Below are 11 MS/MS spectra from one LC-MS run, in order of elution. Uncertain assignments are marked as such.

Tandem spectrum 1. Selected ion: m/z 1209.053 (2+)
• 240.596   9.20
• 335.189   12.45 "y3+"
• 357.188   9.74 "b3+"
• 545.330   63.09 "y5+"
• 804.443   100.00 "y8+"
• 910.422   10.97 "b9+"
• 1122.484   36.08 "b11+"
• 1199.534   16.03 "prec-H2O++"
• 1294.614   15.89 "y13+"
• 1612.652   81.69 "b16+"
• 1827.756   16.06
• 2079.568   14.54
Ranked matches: {"RAEGSHANSPDSSNSN(deam)GTTPISTK isolated at M+1": "very likely"}
Modifications: deamidation on N16; Bonds covered: 6 of 23; Taxon: Saccharomyces cerevisiae; Observed mass: 2416.091 Da (M+1 peak); Order not fixed by the main ion series: R1-E3, G4-S9, P10-D11, S12-N16, G17-T19, P20-I21, S22-K24

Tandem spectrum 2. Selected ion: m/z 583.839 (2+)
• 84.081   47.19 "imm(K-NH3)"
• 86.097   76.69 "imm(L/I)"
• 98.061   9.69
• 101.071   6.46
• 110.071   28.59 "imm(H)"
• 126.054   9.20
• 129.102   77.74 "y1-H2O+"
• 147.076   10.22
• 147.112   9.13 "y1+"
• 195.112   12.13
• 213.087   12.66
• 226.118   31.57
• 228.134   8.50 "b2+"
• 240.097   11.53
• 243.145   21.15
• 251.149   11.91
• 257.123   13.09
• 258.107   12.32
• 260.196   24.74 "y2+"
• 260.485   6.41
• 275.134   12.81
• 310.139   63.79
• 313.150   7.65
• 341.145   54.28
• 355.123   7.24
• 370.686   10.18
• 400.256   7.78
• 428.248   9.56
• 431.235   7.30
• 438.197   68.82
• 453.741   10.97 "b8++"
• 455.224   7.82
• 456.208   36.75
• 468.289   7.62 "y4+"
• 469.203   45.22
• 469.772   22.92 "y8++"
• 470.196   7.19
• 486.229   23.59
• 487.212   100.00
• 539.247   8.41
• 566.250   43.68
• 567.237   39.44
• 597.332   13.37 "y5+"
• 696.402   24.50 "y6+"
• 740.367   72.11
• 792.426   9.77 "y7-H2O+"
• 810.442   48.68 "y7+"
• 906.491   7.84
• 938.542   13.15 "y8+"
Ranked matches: {"INKNVEAHLK isolated at M+1": "near certain"}
Modifications: none; Bonds covered: 7 of 9; Taxon: Saccharomyces cerevisiae; Observed mass: 1165.663 Da (M+1 peak); Order not fixed by the main ion series: I1-N2, A7-H8

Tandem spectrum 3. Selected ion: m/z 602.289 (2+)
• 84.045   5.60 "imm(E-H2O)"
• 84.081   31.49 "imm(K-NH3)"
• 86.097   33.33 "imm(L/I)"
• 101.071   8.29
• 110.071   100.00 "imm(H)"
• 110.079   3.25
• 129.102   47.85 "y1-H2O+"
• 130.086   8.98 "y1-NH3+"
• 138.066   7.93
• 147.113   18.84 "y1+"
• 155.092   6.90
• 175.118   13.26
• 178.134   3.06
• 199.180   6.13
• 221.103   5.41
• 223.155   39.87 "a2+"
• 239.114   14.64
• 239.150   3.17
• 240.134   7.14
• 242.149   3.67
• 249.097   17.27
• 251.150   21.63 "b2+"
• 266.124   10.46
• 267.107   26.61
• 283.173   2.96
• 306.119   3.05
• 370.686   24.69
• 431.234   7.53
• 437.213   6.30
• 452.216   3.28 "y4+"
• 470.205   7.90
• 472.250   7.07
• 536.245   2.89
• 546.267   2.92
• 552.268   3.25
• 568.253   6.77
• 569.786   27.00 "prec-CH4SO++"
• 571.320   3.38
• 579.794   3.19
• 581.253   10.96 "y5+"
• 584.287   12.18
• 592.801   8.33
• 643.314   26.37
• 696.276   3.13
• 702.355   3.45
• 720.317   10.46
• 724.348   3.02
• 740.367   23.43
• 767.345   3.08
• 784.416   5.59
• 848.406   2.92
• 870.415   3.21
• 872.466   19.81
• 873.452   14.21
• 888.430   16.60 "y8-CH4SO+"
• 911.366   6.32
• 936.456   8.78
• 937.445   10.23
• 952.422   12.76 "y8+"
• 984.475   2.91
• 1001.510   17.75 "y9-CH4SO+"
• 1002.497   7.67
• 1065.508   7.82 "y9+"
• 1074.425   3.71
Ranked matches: {"HIEELESM(ox)AK isolated at M+1": "toss-up"}
Observed mass: 1202.563 Da (M+1 peak)

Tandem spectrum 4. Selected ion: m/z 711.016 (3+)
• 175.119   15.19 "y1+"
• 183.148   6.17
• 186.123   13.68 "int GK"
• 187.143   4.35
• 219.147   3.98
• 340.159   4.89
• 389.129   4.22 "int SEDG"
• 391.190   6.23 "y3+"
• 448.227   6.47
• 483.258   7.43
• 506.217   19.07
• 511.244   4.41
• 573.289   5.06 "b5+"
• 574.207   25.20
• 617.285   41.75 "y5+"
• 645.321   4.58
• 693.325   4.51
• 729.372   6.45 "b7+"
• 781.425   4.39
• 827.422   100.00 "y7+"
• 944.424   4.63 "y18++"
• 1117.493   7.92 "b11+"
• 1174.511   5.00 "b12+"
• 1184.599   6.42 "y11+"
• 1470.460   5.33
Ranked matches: {"KLSEDGVTDGDGKPIPESER isolated at M+2": "near certain"}
Modifications: none; Bonds covered: 10 of 19; Taxon: Saccharomyces cerevisiae; Observed mass: 2130.026 Da (M+2 peak); Order not fixed by the main ion series: K1-L2, S3-D5, G6-V7, T8-D9, G10-D11, P14-I15, P16-E17, S18-E19

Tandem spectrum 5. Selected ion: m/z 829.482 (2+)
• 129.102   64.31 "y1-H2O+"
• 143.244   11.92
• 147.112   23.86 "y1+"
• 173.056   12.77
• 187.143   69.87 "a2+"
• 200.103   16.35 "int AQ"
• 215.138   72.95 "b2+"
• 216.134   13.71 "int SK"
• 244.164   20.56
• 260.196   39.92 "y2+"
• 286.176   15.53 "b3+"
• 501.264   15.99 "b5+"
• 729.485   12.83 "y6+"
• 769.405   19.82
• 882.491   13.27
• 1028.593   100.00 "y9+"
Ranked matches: {"TLAQSKPSDKEVILK isolated at M+1": "near certain"}
Modifications: none; Bonds covered: 7 of 14; Taxon: Saccharomyces cerevisiae; Observed mass: 1656.949 Da (M+1 peak); Order not fixed by the main ion series: T1-L2, Q4-S5, P7-D9, K10-I13

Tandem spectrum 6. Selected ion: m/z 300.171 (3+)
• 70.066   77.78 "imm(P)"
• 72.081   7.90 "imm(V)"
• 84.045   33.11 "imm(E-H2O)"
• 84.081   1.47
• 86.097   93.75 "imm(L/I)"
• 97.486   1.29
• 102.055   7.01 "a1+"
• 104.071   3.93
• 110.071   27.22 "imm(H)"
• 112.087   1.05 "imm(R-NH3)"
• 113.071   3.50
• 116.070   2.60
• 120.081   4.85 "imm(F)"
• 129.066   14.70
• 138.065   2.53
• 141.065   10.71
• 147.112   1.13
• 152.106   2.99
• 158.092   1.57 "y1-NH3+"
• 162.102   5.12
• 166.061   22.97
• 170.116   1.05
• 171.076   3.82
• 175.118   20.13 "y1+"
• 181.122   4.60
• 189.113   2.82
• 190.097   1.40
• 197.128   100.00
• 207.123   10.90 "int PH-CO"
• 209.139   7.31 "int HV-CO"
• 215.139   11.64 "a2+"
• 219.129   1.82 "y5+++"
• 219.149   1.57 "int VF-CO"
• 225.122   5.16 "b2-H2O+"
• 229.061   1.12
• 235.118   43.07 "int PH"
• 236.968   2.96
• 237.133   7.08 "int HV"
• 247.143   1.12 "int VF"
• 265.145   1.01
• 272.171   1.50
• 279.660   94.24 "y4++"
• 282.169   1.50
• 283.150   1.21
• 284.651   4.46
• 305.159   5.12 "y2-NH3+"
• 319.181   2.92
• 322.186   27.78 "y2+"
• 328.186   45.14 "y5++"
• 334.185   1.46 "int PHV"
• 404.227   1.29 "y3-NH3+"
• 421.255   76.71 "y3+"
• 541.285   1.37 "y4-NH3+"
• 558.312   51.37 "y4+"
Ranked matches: {"ELPHVFR isolated at M+1": "near certain"}
Modifications: none; Bonds covered: 5 of 6; Taxon: Saccharomyces cerevisiae; Observed mass: 897.491 Da (M+1 peak); Order not fixed by the main ion series: E1-L2

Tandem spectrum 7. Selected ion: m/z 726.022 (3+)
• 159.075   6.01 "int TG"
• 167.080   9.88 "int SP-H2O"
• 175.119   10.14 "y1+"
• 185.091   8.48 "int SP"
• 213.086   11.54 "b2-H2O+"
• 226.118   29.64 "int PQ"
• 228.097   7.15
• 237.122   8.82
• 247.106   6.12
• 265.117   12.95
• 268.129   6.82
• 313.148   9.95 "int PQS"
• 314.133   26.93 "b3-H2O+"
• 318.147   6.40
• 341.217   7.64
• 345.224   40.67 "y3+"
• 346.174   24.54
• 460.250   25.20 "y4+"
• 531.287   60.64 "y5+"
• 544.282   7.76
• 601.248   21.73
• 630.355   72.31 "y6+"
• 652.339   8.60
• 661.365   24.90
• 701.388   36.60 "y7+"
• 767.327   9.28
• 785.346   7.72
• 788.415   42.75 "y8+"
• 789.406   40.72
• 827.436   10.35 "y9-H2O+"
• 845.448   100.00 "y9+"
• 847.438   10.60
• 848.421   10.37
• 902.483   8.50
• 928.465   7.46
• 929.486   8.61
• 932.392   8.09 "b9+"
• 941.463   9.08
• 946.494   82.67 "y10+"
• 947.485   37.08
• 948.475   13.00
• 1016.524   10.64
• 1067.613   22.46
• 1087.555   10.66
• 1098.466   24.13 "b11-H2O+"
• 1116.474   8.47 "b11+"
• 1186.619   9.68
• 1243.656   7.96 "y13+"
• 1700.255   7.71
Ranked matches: {"ETTPQSSNSPSITGSAVADVAR isolated at M+1": "near certain"}
Modifications: none; Bonds covered: 11 of 21; Taxon: Saccharomyces cerevisiae; Observed mass: 2175.044 Da (M+1 peak); Order not fixed by the main ion series: E1-S9, P10-S11, V20-A21

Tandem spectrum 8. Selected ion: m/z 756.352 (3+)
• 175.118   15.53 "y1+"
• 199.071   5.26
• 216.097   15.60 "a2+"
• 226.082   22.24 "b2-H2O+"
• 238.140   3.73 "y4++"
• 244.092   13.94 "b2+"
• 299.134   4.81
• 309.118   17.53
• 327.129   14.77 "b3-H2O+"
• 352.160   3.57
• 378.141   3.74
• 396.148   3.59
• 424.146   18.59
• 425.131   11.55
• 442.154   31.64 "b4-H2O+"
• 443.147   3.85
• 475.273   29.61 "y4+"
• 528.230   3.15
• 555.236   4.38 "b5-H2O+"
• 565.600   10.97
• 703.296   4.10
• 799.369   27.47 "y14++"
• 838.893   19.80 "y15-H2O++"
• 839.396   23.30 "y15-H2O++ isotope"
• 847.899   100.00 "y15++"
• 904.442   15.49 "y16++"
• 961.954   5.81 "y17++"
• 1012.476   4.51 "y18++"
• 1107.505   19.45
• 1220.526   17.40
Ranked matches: {"ENTDLPPSYEEITSTN(deam)GSRR": "very likely"}
Modifications: deamidation on N16; Bonds covered: 7 of 19; Taxon: Saccharomyces cerevisiae; Observed mass: 2266.034 Da; Order not fixed by the main ion series: E1-N2, P7-N16, G17-R19

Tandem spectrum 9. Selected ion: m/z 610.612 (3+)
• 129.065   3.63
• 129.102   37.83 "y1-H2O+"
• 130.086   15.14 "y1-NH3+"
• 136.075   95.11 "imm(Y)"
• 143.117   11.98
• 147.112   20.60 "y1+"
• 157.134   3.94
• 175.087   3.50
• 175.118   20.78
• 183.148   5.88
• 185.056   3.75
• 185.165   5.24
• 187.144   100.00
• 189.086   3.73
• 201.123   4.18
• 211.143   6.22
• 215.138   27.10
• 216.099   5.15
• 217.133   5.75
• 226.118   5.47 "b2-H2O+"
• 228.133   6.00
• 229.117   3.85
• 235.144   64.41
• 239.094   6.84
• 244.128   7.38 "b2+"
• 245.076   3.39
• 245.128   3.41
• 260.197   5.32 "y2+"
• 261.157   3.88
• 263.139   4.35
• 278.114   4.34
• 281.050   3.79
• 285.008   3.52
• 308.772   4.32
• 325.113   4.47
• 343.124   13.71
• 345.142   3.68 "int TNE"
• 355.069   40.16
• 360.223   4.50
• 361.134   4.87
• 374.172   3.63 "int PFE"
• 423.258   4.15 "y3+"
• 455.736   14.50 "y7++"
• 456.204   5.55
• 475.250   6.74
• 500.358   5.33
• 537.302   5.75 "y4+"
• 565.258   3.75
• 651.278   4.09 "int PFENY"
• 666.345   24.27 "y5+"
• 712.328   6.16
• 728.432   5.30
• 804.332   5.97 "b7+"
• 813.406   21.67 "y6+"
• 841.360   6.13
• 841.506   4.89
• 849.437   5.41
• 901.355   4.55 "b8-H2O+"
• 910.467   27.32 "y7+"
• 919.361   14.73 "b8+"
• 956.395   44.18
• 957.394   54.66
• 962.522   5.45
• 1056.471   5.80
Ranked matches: {"DKTNETDDPFENYLK isolated at M+1": "near certain"}
Modifications: none; Bonds covered: 9 of 14; Taxon: Saccharomyces cerevisiae; Observed mass: 1828.814 Da (M+1 peak); Order not fixed by the main ion series: D1-K2, T3-D7

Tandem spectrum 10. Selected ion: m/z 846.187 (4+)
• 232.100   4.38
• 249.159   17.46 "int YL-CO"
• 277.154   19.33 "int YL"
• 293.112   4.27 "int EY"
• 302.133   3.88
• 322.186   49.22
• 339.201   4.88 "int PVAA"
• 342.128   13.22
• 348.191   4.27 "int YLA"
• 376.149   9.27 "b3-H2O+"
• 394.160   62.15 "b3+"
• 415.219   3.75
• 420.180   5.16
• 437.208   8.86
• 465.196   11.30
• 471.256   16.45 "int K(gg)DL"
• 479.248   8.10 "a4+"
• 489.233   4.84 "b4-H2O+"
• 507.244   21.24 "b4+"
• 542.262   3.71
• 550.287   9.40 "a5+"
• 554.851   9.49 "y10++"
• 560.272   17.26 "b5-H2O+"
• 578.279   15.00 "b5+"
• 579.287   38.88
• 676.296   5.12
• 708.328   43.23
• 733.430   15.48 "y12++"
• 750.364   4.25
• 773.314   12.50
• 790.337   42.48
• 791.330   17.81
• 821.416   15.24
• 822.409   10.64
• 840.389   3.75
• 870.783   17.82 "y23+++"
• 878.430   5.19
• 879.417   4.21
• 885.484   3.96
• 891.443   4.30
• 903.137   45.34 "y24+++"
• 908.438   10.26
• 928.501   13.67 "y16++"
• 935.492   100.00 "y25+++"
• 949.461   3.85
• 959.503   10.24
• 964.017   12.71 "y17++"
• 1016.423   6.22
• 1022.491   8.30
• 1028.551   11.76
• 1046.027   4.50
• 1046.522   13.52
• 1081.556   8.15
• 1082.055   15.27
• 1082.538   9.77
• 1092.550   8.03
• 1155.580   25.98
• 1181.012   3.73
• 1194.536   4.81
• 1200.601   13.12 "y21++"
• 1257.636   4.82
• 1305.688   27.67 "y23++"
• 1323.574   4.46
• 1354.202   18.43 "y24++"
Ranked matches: {"TEYLAPPPLSEEQASSTDK(gg)DLQRPVAAVVR": "toss-up"}
Observed mass: 3380.719 Da

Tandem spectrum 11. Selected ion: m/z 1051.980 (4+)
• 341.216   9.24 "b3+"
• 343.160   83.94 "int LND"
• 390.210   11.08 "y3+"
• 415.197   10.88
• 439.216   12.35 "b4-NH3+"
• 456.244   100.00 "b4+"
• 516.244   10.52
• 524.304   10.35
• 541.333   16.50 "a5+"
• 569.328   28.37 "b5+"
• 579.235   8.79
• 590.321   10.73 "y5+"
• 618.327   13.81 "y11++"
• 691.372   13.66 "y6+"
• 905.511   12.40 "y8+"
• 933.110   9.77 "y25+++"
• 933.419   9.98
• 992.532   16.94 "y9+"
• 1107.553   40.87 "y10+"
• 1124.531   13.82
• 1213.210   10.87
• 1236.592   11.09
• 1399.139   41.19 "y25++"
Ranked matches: {"LLNDIMETSFNEPNDSHINSMSSYNDKDSTLTSISQR isolated at M+1": "toss-up", "LLNDIMETSFN(deam)EPNDSHINSMSSYNDKDSTLTSISQR": "long shot", "LLNDIMETSFNEPNDSHINSMSSYN(deam)DKDSTLTSISQR": "long shot", "LLNDIMETSFNEPNDSHIN(deam)SMSSYNDKDSTLTSISQR": "long shot"}
Observed mass: 4203.891 Da (M+1 peak)

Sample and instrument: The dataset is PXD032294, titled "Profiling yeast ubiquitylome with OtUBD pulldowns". This one is from Saccharomyces cerevisiae. Recorded for this sample: material: whole cell lysate, affinity pulldown eluate; medium: YPD; time: mid-exponential phase. Proteins were cut into peptides with trypsin. Recorded on Q Exactive.